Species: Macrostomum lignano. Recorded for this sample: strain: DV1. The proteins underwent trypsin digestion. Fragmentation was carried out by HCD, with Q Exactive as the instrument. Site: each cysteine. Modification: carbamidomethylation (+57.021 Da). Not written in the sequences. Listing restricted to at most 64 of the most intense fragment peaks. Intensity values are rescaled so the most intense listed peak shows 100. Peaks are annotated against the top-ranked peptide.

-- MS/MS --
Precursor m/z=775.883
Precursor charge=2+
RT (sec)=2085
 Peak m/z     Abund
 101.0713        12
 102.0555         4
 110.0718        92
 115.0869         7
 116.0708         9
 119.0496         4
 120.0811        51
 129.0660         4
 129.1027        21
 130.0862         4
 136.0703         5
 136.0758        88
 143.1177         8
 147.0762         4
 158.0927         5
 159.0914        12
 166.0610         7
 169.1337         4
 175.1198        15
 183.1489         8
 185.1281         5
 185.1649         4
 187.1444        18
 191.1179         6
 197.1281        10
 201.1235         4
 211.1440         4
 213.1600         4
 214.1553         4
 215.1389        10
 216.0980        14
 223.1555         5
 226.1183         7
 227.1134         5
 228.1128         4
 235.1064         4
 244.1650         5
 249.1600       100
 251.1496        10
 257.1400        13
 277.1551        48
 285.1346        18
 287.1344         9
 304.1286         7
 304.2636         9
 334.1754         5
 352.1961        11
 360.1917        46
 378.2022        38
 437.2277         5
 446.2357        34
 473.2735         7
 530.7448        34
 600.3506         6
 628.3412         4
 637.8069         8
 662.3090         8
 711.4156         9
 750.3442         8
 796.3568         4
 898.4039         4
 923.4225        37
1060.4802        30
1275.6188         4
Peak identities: 116.0708 (y1 +P); 446.2357 (y4 +SSR); 662.3090 (y6 +TD); 923.4225 (y8 +FN); 1060.4802 (y9 +H); 530.7448 (y9²⁺); 637.8069 (y11²⁺ +TI); 277.1551 (b2 +YI); 378.2022 (b3 +T); 628.3412 (b5 +IH); 360.1917 (b3-H2O); 473.2735 (b4-H2O); 249.1600 (a2); 600.3506 (a5); 187.1444 (internal-IT-CO); 197.1281 (internal-IT-H2O); 215.1389 (internal-IT); 216.0980 (internal-NT); 223.1555 (internal-IH-CO); 251.1496 (internal-IH); 257.1400 (internal-HF-CO); 285.1346 (internal-HF); 352.1961 (internal-TIH); 110.0718 (imm H); 120.0811 (imm F); 136.0758 (imm Y)
Rank 1: YITIHFNTDSSRP, probability 99%
Modified residues: none
Elemental formula: C69H103N19O22
Calculated monoisotopic mass: 1549.7525 Da
Matched intensity: 75%
Backbone bonds with an ion: 7 of 12
Cleavage: one end was not made by the enzyme